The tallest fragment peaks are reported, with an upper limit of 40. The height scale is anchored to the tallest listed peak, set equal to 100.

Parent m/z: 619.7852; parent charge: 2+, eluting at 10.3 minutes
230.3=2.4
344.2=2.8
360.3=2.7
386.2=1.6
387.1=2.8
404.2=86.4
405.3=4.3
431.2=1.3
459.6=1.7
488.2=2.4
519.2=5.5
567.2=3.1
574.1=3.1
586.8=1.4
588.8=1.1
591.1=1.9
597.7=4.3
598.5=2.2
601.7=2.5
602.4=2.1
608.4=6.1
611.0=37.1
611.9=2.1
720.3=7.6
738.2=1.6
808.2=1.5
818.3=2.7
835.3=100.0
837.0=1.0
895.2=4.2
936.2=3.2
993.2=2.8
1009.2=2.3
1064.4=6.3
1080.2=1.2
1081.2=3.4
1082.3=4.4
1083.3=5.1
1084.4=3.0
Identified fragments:
404.2 → y4
519.2 → y5
895.2 → y8
344.2 → b1
431.2 → b2
720.3 → b4
835.3 → b5
936.2 → b6
993.2 → b7
1064.4 → b8
386.2 → y4-H2O
387.1 → y4-NH3
574.1 → b3-NH3
818.3 → b5-NH3
611.0 → precursor-H2O(2+)
405.3 → y4 M+1
Leading candidate: (+229.16)-NSC(+57.02)EDTGAR
How sure: 99%
Chemical formula: C44[13C]4H80N15[15N]O20S
Protein: Succinate dehydrogenase assembly factor 1, mitochondrial (Sdhaf1, Q3U276)
Residues: 103-111
Taxon: Mus musculus
Neutral mass: 1237.556 Da

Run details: Species sampled: Mus musculus. Digestion of the proteins employed trypsin. Fragmentation was carried out by CID. Expect fragment mass errors of up to 0.5 m/z.